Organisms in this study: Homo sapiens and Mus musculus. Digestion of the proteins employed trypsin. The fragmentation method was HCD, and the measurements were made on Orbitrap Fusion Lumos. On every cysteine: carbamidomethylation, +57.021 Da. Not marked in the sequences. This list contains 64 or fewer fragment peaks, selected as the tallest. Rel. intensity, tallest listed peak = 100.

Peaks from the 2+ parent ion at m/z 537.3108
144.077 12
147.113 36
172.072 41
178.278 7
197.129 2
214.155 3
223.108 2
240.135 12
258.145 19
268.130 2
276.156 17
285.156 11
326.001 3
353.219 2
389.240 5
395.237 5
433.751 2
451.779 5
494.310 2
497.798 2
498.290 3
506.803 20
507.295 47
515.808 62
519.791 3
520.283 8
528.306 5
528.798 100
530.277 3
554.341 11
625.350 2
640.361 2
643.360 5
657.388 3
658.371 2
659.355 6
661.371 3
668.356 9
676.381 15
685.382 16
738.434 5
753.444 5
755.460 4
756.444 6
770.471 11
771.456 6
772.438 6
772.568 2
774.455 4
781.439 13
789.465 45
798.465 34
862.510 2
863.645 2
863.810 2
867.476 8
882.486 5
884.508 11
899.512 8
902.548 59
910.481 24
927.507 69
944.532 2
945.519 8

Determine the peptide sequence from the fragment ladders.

The precursor is at m/z 537.3108, its charge is 2+, and its neutral mass is 1072.607 Da.

Reading from the C-terminal end, the y series starts at water plus a proton (19.018):
y1 147.113: +128.095 = K
y2 276.156: +129.043 = E
y3 389.240: +113.084 = L/I
y4 520.283: +131.043 = M
y5 676.381: +156.098 = R
y6 789.465: +113.084 = L/I
y7 902.548: +113.083 = L/I
The gap from the last y ion to the whole peptide (MH+) is 171.07, which corresponds to a gap (could be G + N, in either order)

From the N-terminus, the b series, with one proton (1.007) as its origin:
b? 172.072: +171.065 = a gap (could be G + N, in either order)
b? 285.156: +113.084 = L/I
b? 554.341: +269.185 = a gap (could be L/I + R, in either order)
b? 685.382: +131.041 = M
b? 798.465: +113.083 = L/I
b? 927.507: +129.042 = E
From the end of the b ladder to the whole peptide (MH+, less water): 128.10 = K

That gives <171.065>LLRMLEK; these steps do not settle the rest. Leu and Ile weigh the same, so both are written L.

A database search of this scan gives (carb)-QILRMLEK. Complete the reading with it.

171.065: (carb)-Q, 171.064 by calculation
Its calculated mass is 1072.606 Da, and the precursor gives 1072.607.

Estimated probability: 90%
Peak assignments:
147.113 → y1
276.156 → y2
389.240 → y3
520.283 → y4
676.381 → y5
789.465 → y6
395.237 → y6^2
902.548 → y7
451.779 → y7^2
172.072 → b1
285.156 → b2
554.341 → b4
685.382 → b5
798.465 → b6
927.507 → b7
258.145 → y2-H2O
658.371 → y5-H2O
659.355 → y5-NH3
771.456 → y6-H2O
772.438 → y6-NH3
268.130 → b2-NH3
668.356 → b5-NH3
781.439 → b6-NH3
910.481 → b7-NH3
144.077 → a1
657.388 → a5
770.471 → a6
899.512 → a7
528.306 → p-H2O^2
528.798 → p-NH3^2
530.277 → int. RMLE